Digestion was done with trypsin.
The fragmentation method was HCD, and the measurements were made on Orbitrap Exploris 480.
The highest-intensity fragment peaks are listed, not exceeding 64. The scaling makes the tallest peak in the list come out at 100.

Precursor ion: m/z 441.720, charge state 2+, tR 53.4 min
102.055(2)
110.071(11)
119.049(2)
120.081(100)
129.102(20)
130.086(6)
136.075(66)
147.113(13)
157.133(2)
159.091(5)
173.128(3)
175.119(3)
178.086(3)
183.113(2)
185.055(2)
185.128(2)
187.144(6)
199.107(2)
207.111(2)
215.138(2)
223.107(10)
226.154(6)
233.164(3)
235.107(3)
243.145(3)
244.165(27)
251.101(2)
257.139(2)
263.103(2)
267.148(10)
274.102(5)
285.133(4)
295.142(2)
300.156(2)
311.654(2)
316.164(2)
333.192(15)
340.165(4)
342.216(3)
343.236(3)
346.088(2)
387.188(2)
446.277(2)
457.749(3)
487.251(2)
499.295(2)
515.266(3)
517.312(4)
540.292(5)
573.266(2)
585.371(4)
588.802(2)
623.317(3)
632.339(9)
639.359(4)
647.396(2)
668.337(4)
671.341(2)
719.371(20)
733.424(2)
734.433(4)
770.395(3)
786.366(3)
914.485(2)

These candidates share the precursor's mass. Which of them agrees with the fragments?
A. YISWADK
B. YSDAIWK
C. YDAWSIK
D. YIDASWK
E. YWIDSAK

Pick B, YSDAIWK. The b and y ion matches total 2 for A, 7 for B, 2 for C, 3 for D and 3 for E.

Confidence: high
Peak assignments: y1-H2O+ (129.102), y1-NH3+ (130.086), imm(Y) (136.075), y1+ (147.113), imm(W) (159.091), a2+ (223.107), b2+ (251.101), int(SDA) (274.102), int(DAI) (300.156), y2-NH3+ (316.164), y2+ (333.192), int(SDAI) (387.188), y3+ (446.277), y4+ (517.312), y5+ (632.339), y6+ (719.371)